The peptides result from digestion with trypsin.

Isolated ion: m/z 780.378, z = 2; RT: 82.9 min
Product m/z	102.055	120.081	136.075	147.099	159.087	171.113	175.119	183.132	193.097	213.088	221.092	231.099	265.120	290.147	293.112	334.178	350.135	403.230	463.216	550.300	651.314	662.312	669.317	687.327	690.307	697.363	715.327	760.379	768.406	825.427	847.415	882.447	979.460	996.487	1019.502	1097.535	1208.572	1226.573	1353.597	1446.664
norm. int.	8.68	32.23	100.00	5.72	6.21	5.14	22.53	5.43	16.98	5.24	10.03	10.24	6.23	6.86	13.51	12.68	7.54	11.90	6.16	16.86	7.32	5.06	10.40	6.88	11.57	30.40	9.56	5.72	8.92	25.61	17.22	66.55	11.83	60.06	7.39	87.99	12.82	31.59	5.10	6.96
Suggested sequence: LGYETNGGAFFLDR 0.99
Mods: none
Calculated monoisotopic mass: 1558.7416 Da
Explained intensity: 87%
Observed mass: 1558.741 Da
Fragment assignments: 102.055: E immonium; 120.081: F immonium; 136.075: Y immonium; 171.113: b2+; 175.119: y1+; 193.097: int(GY-CO); 213.088: int(ET-H2O); 221.092: int(GY); 231.099: int(ET); 265.120: int(YE-CO); 290.147: y2+; 293.112: int(YE); 334.178: b3+; 350.135: int(GYE); 403.230: y3+; 463.216: b4+; 550.300: y4+; 697.363: y5+; 715.327: y13-NH3++; 768.406: y6+; 825.427: y7+; 882.447: y8+; 979.460: y9-NH3+; 996.487: y9+; 1097.535: y10+; 1208.572: y11-H2O+; 1226.573: y11+; 1446.664: y13+